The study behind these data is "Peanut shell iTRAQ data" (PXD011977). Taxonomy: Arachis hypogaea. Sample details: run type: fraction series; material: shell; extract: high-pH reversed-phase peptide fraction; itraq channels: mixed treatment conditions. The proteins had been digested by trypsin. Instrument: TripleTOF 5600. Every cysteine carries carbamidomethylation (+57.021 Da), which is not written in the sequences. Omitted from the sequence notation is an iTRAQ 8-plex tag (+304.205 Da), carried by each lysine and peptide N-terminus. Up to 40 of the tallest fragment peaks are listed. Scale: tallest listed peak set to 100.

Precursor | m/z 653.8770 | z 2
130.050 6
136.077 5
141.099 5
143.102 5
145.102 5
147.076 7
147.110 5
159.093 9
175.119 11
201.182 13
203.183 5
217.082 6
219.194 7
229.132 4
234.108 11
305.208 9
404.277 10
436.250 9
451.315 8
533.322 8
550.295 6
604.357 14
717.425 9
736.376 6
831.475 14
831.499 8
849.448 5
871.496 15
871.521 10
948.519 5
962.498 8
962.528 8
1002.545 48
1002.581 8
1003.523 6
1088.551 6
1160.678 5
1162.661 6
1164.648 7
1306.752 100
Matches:
1) MGGWIVLAR [0.90]
Modifications: only the fixed ones
Calculated mass: 1305.7534 Da
Error: -10.7 ppm
Share of listed intensity explained: 37%
Backbone bonds with an ion: 6 of 8
Observed mass: 1305.739 Da
Residues whose order the peaks leave open: L7-A8
Ions assigned:
159.093,immonium W
175.119,y1
229.132,y2-NH3
436.250,b1
550.295,b3
736.376,b4
849.448,b5
871.521,y8
948.519,b6
1306.752,prec